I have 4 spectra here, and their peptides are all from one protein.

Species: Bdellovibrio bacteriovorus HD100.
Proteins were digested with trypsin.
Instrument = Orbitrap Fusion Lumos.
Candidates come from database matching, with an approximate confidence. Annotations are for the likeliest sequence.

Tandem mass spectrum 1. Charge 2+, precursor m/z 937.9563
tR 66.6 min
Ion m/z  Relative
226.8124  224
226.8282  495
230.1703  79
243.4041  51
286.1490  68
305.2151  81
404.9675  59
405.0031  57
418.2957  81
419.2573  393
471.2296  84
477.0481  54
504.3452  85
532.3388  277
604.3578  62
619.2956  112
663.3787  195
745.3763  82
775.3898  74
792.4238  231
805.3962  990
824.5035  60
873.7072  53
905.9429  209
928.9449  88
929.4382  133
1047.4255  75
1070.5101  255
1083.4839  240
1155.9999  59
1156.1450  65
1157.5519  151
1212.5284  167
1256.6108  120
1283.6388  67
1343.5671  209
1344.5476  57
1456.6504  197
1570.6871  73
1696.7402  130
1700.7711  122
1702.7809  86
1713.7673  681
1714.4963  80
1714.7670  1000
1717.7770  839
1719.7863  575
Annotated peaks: {"286.15": "y2-NH3", "305.22": "whole tag", "419.26": "b1", "471.23": "y4-NH3", "504.35": "a2", "532.34": "b2", "619.30": "y5", "663.38": "b3", "775.39": "b4-NH3", "792.42": "b4", "805.40": "y7", "928.94": "p-H2O++", "929.44": "p-NH3++", "1070.51": "b6", "1083.48": "y9", "1157.55": "b7", "1212.53": "y10", "1256.61": "b8", "1343.57": "y11", "1456.65": "y12"}
First choice: [+304.2071]-NLMEYDSVMNAQR
Posterior probability: 0.99

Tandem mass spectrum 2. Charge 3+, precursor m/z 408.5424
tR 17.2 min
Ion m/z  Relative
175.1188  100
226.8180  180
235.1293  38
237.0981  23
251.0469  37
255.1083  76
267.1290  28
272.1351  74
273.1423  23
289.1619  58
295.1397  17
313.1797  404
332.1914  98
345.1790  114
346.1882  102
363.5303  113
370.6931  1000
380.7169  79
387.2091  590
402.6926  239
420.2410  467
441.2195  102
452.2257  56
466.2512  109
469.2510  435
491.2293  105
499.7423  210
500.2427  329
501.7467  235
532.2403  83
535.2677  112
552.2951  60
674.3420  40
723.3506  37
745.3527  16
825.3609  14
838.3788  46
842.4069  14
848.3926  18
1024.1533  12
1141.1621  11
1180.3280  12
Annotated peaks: {"175.12": "y1", "235.13": "y4-CH4SO++", "267.13": "y4++", "272.14": "y2-NH3", "289.16": "y2", "313.18": "y5-CH4SO++", "345.18": "y5++", "346.19": "b3++", "370.69": "y6-CH4SO++", "387.21": "p-CH4SO+++", "402.69": "y6++", "420.24": "b1", "469.25": "y4-CH4SO", "535.27": "b2", "674.34": "b3-NH3"}
First choice: [+304.2071]-DDRPM[+15.9949]NR
Posterior probability: 0.99

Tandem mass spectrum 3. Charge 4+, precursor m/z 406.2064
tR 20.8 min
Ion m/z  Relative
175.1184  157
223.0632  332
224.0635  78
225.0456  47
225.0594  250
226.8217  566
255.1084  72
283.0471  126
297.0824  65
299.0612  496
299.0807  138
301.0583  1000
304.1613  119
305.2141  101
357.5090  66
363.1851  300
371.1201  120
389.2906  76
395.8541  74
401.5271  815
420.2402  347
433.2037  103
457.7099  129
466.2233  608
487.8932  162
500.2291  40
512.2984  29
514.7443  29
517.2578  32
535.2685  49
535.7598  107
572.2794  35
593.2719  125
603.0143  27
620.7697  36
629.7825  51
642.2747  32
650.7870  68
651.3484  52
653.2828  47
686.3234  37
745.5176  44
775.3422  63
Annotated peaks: {"175.12": "y1", "304.16": "y2", "305.21": "whole tag", "363.19": "y8+++", "401.53": "y9+++", "420.24": "b1", "433.20": "y3", "457.71": "y7-NH3++", "466.22": "y7++", "500.23": "int DRPM", "517.26": "b6++", "535.27": "b2", "535.76": "y8-NH3++", "572.28": "y4-NH3", "593.27": "y9-NH3++", "686.32": "y5-NH3"}
First choice: [+304.2071]-DDRPMNREER
Posterior probability: 0.99

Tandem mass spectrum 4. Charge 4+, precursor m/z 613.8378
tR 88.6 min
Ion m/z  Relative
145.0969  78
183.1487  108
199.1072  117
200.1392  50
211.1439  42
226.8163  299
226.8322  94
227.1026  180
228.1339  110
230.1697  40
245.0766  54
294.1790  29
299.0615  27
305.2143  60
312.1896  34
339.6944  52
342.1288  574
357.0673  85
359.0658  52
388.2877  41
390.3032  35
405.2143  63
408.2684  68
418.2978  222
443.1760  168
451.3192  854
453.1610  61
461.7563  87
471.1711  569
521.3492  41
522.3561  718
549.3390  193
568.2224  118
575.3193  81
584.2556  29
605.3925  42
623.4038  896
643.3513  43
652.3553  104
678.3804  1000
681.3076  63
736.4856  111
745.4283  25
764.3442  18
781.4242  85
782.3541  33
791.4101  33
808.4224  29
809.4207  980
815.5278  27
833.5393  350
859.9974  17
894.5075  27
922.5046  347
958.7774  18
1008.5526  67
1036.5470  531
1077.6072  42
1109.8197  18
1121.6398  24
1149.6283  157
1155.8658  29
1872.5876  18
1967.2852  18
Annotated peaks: {"183.15": "int IP-CO", "199.11": "int PE-CO", "200.14": "int LN-CO", "211.14": "int IP", "227.10": "int PE", "228.13": "int LN", "245.08": "int ED", "294.18": "int PIT-H2O", "305.21": "whole tag", "312.19": "int PIT", "342.13": "int PED", "390.30": "a1", "408.27": "y5-H2O++", "418.30": "b1", "451.32": "y1", "471.17": "int PEDE", "522.36": "y2", "549.34": "b2", "568.22": "int PEDEP", "605.39": "y3-H2O", "623.40": "y3", "643.35": "y9-H2O++", "652.36": "y9++", "678.38": "b3", "681.31": "int PEDEPI", "736.49": "y4", "781.42": "a4", "791.41": "b4-H2O", "809.42": "b4", "815.53": "y5-H2O", "833.54": "y5", "894.51": "a5", "922.50": "b5", "1008.55": "a6", "1036.55": "b6", "1077.61": "y7", "1121.64": "a7", "1149.63": "b7"}
First choice: [+304.2071]-IMEMLNIPEDEPITAK[+304.2071]
Posterior probability: 0.99

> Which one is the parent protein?
Protein translocase subunit SecA (secA, Q6MR29).

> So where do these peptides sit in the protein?
IMEMLNIPEDEPITAK (593-608), NLMEYDSVMNAQR (631-643), DDRPMNR (869-875), DDRPMNREER (869-878).

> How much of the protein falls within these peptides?
The protein has 889 residues and they cover 39 of them (4%).